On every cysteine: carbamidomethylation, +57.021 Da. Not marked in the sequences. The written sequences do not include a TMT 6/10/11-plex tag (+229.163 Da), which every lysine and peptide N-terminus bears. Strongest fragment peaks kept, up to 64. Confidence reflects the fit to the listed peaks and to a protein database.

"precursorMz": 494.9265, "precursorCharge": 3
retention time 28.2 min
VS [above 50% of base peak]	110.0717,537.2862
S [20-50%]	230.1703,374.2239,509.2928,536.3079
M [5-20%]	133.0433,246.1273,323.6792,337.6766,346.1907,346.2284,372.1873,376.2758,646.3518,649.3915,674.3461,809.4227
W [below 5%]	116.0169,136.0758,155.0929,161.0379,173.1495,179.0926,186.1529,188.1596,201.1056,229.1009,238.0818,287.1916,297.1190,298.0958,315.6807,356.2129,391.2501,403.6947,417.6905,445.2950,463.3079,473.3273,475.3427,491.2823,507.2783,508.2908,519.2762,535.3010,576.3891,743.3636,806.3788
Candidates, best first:
1. GSYHCICK	0.99
Formula: C58[13C]8H105N15[15N]2O17S2
Monoisotopic mass: 1481.7525 Da
Neutral mass: 1481.758 Da
Matched peaks:
y1 376.28
y2 536.31
y3 649.39
y4 809.42
b1 287.19
b2 374.22
b3 537.29
b4 674.35
b4²⁺ 337.68
b5²⁺ 417.69
b2-H2O 356.21
b3-H2O 519.28
a2 346.23
a3 509.29
a4 646.35
int(HC) 298.10
immonium H 110.07
immonium C(cam) 133.04
immonium Y 136.08
whole tag 230.17

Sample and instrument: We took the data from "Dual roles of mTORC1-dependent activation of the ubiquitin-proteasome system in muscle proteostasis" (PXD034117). The biological source of the sample is Mus musculus. Sample details: material: skeletal muscle. Proteins were subjected to digestion with trypsin. Analysis was carried out on Q Exactive HF.